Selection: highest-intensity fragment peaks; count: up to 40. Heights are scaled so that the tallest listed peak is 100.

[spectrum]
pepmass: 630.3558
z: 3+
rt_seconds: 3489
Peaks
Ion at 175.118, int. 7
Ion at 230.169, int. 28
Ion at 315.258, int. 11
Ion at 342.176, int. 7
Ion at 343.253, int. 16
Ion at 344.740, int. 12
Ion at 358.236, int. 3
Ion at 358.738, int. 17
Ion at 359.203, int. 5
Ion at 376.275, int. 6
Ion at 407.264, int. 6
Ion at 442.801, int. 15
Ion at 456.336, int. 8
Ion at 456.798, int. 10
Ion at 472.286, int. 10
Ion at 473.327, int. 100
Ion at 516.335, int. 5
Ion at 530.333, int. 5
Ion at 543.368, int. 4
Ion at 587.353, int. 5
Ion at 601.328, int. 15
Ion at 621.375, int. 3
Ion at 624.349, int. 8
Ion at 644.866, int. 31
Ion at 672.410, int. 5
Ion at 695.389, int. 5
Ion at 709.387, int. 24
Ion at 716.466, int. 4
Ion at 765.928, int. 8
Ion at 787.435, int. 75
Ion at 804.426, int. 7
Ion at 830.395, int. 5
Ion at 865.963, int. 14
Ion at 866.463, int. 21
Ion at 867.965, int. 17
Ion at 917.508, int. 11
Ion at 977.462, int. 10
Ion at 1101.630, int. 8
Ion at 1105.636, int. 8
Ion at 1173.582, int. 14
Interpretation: [+229.1629]-K[+229.1629]EPVFNDELPSR - 99%
Elemental formula: C79[13C]8H139N19[15N]2O25
Precursor mass error: -0.2 ppm
Share of listed intensity explained: 38%
Bonds covered: 9 of 11
Taxon: Felis catus
Residues the ladder does not order: K1-E2, P10-S11
Fragment ions: {"y1": 175.12, "cleaved tag": 230.17, "y3-NH3": 342.18, "b2²⁺": 358.74, "y3": 359.20, "b3²⁺": 407.26, "b4²⁺": 456.80, "y4": 472.29, "b5²⁺": 530.33, "b6²⁺": 587.35, "y5": 601.33, "prec-H2O³⁺": 624.35, "b7²⁺": 644.87, "b8²⁺": 709.39, "b2": 716.47, "b9²⁺": 765.93, "y7": 830.40, "y8": 977.46, "y10": 1173.58}

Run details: Taxonomy: Felis catus. Experimental condition: material: kidney cortex. The peptides come from proteins digested with trypsin. The instrument in this experiment was Orbitrap Fusion Lumos.